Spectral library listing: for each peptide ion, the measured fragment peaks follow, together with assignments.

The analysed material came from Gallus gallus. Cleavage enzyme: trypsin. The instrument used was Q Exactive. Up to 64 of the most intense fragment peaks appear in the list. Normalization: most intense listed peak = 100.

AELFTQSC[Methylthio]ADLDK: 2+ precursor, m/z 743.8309
102.055 = 11 [Imm-E], 110.075 = 6, 120.081 = 27 [Imm-F], 122.008 = 3
129.099 = 22, 130.086 = 6 [y1-NH3], 136.076 = 9, 147.112 = 17 [y1]
152.079 = 3, 155.086 = 8, 173.099 = 40, 175.119 = 5
183.121 = 5, 185.143 = 5, 187.129 = 7, 201.090 = 100 [b2]
212.104 = 16 [internal TQ-H2O], 215.135 = 9, 219.063 = 10, 221.099 = 6
230.113 = 8 [internal TQ], 233.165 = 17, 237.080 = 4, 244.137 = 4
247.058 = 6, 249.114 = 9, 262.141 = 16 [y2], 265.118 = 3
268.160 = 5, 286.175 = 6 [a3], 296.134 = 4, 303.137 = 2
314.171 = 35 [b3], 318.178 = 7, 325.187 = 7, 336.067 = 4 [internal C[Methylthio]AD]
344.141 = 5, 348.113 = 3, 361.104 = 13, 375.224 = 13 [y3]
391.181 = 5, 405.214 = 15, 423.101 = 5 [internal SC[Methylthio]AD], 446.191 = 5
474.182 = 3, 490.243 = 12, 504.709 = 5 [y9-H2O++], 518.296 = 5
561.291 = 7 [y5], 578.246 = 6 [y10-H2O++], 632.338 = 10, 710.285 = 12 [y6]
716.357 = 4, 735.401 = 6, 797.317 = 34 [y7], 908.405 = 25
925.374 = 14 [y8], 1010.540 = 19, 1026.423 = 51 [y9], 1123.623 = 8
1155.469 = 5 [y10-H2O], 1173.493 = 29 [y10], 1237.667 = 7, 1286.571 = 8 [y11]
Match probability: 0.99

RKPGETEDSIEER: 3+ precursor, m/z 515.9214
102.056 = 57 [Imm-E], 104.053 = 16, 110.071 = 26, 112.087 = 17 [Imm-R-NH3]
115.087 = 43, 129.096 = 46, 130.069 = 20, 143.084 = 48
144.068 = 15, 147.103 = 24, 155.086 = 15, 157.095 = 17
173.115 = 24, 175.117 = 84 [y1], 185.103 = 22, 189.086 = 22
199.082 = 24, 201.106 = 31, 203.096 = 23, 213.093 = 20
217.081 = 17, 226.135 = 17, 230.111 = 23, 244.153 = 48
261.659 = 14, 270.666 = 18, 275.658 = 22 [b5-H2O++], 284.135 = 19
285.187 = 26, 304.161 = 60 [y2], 312.183 = 14, 315.131 = 18
321.188 = 29, 326.180 = 38 [b6-H2O++], 335.188 = 23 [b6++], 390.703 = 15 [b7-H2O++]
396.233 = 16, 399.708 = 29 [b7++], 413.169 = 19, 415.192 = 14 [y3-H2O]
433.205 = 69 [y3], 439.268 = 15, 457.224 = 44 [b8++], 460.251 = 38
500.734 = 15 [b9++], 503.913 = 16, 507.200 = 31, 509.917 = 57 [precursor-H2O+++]
540.322 = 15 [a5], 546.289 = 39 [y4], 568.322 = 36 [b5], 571.266 = 17
588.310 = 40, 633.320 = 87 [y5], 655.249 = 17, 716.369 = 24
748.347 = 100 [y6], 757.280 = 34, 774.306 = 21, 817.415 = 30
859.379 = 17 [y7-H2O], 877.390 = 43 [y7], 886.323 = 23, 978.436 = 21 [y8]
Match probability: 0.99